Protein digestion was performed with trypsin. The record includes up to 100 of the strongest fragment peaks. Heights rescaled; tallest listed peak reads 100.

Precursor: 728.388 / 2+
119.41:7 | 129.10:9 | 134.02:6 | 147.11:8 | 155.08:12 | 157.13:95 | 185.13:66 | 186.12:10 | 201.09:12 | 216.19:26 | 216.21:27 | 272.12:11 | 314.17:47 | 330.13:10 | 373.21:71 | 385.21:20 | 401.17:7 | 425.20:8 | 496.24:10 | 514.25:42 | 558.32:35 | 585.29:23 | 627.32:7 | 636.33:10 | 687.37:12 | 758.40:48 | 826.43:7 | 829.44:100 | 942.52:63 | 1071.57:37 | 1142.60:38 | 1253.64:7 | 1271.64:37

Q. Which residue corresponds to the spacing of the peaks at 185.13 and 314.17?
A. Taking the difference yields 129.04, in agreement with glutamate (E), residue mass 129.04.

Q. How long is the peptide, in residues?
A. Length: 14 residues.

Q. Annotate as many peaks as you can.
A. 147.11: y(1) +K | 373.21: y(3) +PE | 558.32: y(5) +GK | 687.37: y(6) +E | 758.40: y(7) +A | 829.44: y(8) +A | 942.52: y(9) +L | 1071.57: y(10) +E | 1142.60: y(11) +A | 1271.64: y(12) +E | 636.33: y(12)^2 | 185.13: b(2) +AI | 314.17: b(3) +E | 385.21: b(4) +A | 514.25: b(5) +E | 129.10: y(1)-18 | 1253.64: y(12)-18 | 496.24: b(5)-18 | 157.13: a(2) | 186.12: int(GK) | 201.09: int(EA) | 272.12: int(AAE) | 330.13: int(EAE)

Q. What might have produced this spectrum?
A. AIEAELAAEGKPEK
Confidence: secure, 99%

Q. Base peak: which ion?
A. m/z 829.44 is assigned as y(8), that is, the last 8 residues (AAEGKPEK), charge 1+.